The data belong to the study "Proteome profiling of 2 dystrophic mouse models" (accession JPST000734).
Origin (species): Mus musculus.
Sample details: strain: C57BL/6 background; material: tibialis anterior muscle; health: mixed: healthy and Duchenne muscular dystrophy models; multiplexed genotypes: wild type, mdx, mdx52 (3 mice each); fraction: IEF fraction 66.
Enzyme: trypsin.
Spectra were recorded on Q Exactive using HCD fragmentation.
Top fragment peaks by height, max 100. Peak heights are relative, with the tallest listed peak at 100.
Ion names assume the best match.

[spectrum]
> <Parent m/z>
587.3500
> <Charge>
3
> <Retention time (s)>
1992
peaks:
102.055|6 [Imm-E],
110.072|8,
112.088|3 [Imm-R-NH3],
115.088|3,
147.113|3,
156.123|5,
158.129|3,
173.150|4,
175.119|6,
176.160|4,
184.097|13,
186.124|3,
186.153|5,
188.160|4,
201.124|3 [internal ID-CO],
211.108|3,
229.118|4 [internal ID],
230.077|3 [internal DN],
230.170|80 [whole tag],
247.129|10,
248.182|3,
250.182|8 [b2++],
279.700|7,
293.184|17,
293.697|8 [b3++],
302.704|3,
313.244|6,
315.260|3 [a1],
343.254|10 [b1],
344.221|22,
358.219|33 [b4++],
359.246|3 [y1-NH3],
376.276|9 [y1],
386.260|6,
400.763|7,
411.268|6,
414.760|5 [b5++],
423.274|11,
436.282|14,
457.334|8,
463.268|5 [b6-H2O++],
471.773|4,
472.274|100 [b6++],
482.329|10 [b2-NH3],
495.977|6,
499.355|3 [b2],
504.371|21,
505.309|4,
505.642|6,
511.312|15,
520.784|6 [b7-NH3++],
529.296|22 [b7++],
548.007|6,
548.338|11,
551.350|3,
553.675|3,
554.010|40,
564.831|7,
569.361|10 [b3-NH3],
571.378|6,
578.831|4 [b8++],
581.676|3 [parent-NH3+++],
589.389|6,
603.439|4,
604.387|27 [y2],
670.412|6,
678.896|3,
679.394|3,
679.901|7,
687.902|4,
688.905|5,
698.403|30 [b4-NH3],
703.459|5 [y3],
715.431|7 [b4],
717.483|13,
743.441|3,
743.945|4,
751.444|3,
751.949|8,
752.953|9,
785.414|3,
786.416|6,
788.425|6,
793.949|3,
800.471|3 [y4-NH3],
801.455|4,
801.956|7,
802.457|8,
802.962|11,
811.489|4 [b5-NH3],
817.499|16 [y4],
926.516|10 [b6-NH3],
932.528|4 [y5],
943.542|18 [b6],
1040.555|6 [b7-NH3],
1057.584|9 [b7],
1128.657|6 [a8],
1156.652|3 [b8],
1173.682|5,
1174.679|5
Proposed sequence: [TMT6plex]-LRSEIDNVK[Succinyl]K[TMT6plex] [90%]
Modified residues: a TMT 6/10/11-plex tag on the N-terminus, succinylation on K9 and a TMT 6/10/11-plex tag on K10 | Monoisotopic mass: 1759.0245 Da | Precursor error: +2.1 ppm | Share of listed intensity explained: 52% | Measured neutral mass: 1759.028 Da | Stretches of unproven order: none